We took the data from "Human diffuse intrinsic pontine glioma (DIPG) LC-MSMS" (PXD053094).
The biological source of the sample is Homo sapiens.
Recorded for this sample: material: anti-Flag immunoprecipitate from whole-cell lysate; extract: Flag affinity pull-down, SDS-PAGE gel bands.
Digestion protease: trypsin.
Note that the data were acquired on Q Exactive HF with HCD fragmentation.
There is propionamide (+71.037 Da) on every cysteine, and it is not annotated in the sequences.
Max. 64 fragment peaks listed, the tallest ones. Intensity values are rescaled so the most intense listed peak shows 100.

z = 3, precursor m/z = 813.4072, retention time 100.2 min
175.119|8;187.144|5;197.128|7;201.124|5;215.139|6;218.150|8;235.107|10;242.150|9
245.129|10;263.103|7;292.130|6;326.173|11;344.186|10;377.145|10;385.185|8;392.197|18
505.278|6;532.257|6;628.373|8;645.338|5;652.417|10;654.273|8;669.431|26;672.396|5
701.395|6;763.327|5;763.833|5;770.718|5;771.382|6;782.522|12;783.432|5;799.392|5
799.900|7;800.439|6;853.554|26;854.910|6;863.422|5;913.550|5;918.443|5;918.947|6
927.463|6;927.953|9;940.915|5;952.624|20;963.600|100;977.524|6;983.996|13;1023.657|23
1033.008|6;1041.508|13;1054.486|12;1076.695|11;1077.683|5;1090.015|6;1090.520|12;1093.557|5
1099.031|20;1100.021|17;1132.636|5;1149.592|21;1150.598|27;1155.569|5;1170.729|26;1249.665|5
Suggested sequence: GAIDDLQQGELEAFIQNLNLAK with a potassium ion in place of a proton (+37.956 Da); the site is not settled (toss-up)
Explained peaks:
175.119|8 <?>;187.144|5 <?>;197.128|7 <?>;201.124|5 <y2-NH3>;215.139|6 <?>;218.150|8 <y2>;235.107|10 <?>;242.150|9 <b3>
245.129|10 <?>;263.103|7 <?>;292.130|6 <?>;326.173|11 <?>;344.186|10 <?>;377.145|10 <?>;385.185|8 <?>;392.197|18 <?>
505.278|6 <?>;532.257|6 <?>;628.373|8 <?>;645.338|5 <?>;652.417|10 <?>;654.273|8 <?>;669.431|26 <?>;672.396|5 <y6>
701.395|6 <?>;763.327|5 <?>;763.833|5 <?>;770.718|5 <y20+++>;771.382|6 <?>;782.522|12 <?>;783.432|5 <y7-NH3>;799.392|5 <y14++>
799.900|7 <y14++ 13C>;800.439|6 <?>;853.554|26 <?>;854.910|6 <y15-NH3++>;863.422|5 <y15++>;913.550|5 <y8>;918.443|5 <y16-H2O++>;918.947|6 <y16-NH3++>
927.463|6 <y16++>;927.953|9 <?>;940.915|5 <?>;952.624|20 <?>;963.600|100 <?>;977.524|6 <?>;983.996|13 <y17++>;1023.657|23 <?>
1033.008|6 <y18-NH3++>;1041.508|13 <y18++>;1054.486|12 <?>;1076.695|11 <?>;1077.683|5 <?>;1090.015|6 <y19-H2O++>;1090.520|12 <y19-NH3++>;1093.557|5 <?>
1099.031|20 <y19++>;1100.021|17 <?>;1132.636|5 <?>;1149.592|21 <?>;1150.598|27 <?>;1155.569|5 <y20++>;1170.729|26 <?>;1249.665|5 <?>